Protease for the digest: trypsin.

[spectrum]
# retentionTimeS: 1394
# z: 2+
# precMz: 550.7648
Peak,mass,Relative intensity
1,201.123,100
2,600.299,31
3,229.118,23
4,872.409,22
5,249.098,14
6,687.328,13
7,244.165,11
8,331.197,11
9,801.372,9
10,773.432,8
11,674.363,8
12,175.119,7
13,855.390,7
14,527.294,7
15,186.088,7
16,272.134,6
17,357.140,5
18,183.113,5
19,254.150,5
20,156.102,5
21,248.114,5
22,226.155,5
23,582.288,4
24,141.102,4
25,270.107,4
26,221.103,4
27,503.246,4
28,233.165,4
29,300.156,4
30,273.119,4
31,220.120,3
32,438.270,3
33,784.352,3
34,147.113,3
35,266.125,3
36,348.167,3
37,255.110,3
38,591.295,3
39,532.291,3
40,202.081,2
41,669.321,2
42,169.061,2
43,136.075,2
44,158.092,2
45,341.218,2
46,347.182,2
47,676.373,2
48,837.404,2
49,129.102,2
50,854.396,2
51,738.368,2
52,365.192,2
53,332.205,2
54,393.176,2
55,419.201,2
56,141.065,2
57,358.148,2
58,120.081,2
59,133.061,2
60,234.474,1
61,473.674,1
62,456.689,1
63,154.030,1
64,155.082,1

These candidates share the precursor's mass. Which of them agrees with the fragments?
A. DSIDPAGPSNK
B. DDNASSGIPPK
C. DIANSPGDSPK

C, i.e. DIANSPGDSPK. A count of matched b and y ions gives 1 for A, 3 for B and 10 for C.

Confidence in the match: firm, 99%
Identified fragments: y1-H2O (129.102); y1 (147.113); int PG (155.082); int AN-CO (158.092); int AN (186.088); a2 (201.123); int NS (202.081); y2-H2O (226.155); b2 (229.118); y2 (244.165); int ANS-H2O (255.110); int PGD (270.107); int ANS (273.119); b3 (300.156); y3 (331.197); int SPGD (357.140); y5 (503.246); y6-H2O (582.288); y6 (600.299); y7-H2O (669.321); y7 (687.328); y8-NH3 (784.352); y8 (801.372); y9-H2O (854.396); y9-NH3 (855.390); y9 (872.409)